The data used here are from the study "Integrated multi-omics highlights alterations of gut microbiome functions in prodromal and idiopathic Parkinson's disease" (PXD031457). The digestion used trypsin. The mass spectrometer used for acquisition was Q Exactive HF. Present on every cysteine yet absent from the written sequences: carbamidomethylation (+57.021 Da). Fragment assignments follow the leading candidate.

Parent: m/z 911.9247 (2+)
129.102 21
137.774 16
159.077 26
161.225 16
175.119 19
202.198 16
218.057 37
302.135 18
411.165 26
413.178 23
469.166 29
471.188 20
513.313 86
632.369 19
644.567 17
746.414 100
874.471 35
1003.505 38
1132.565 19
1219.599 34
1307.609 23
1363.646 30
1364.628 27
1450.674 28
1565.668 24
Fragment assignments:
746.414 y8
1003.505 y10
874.471 y9
1219.599 y12
1363.646 y14
1450.674 y15
1364.628 y14 13C
159.077 b2
1565.668 y16
632.369 y6
1132.565 y11
302.135 internal-SVD
Plausible peptides: {"ASVDSGSSEEQGGSSRALV": "99%"}
Mods: none | Molecular formula: C71H119N23O33 | Calculated monoisotopic mass: 1821.8341 Da | Intensity explained: 53%